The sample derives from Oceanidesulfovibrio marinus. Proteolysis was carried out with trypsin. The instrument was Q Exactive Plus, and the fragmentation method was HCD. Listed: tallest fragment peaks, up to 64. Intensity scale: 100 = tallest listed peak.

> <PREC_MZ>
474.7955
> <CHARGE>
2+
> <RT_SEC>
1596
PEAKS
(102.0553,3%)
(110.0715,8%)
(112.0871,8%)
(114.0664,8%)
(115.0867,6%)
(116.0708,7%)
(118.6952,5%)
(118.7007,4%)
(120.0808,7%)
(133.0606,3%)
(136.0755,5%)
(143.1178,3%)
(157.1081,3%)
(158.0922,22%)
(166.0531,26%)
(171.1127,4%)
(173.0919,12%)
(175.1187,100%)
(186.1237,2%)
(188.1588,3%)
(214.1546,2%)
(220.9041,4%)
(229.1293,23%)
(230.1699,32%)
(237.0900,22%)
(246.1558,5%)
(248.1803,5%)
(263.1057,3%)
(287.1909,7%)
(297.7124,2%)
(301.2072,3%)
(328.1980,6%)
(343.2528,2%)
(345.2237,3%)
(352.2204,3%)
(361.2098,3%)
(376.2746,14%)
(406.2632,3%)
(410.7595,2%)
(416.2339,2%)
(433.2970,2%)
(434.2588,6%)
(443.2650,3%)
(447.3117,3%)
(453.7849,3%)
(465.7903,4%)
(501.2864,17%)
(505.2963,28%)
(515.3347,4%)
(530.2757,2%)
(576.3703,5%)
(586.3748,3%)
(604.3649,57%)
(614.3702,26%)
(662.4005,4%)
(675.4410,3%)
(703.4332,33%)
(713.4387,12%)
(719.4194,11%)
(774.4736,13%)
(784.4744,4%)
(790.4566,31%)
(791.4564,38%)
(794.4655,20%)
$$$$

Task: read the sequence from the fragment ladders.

The 2+ precursor at m/z 474.7955 corresponds to a neutral mass of 947.576 Da.

y ladder (C-terminus first), start = water + proton (19.018):
y1 175.1187: +156.1009 = R
y2 246.1558: +71.0371 = A
y3 345.2237: +99.0679 = V
y5 515.3347: +170.1110 = a gap that fits A + V, or G + L/I (order open)
y6 662.4005: +147.0658 = F
From the last y ion to the whole peptide (MH+): 286.18 = G with the terminal +229.16

Series: b; read from: N-terminus; start: a proton (1.007):
b1 287.1909: +286.1836 = G with the terminal +229.16
b2 434.2588: +147.0679 = F
b3 505.2963: +71.0375 = A
b4 604.3649: +99.0686 = V
b5 703.4332: +99.0683 = V
b6 774.4736: +71.0404 = A
Step from the last b ion to MH+ less water: 156.10 = R

The matched sequence, [TMT6plex]-GFAVVAR, has a theoretical mass of 947.576 Da.

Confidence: high
Peak identities: y1 = 175.1187; b4 = 604.3649; b5 = 703.4332; cleaved tag = 230.1699; b3 = 505.2963; y2-17 = 229.1293; y1-17 = 158.0922; b6 = 774.4736; immonium R-17 = 112.0871; immonium F = 120.0808; b1 = 287.1909; b2 = 434.2588; y3-17 = 328.1980; y2 = 246.1558; a4 = 576.3703; y6 = 662.4005; int AV = 171.1127; p-18(2+) = 465.7903; y5 = 515.3347; a2 = 406.2632; a5 = 675.4410; int AV-28 = 143.1178; y1-18 = 157.1081; y3 = 345.2237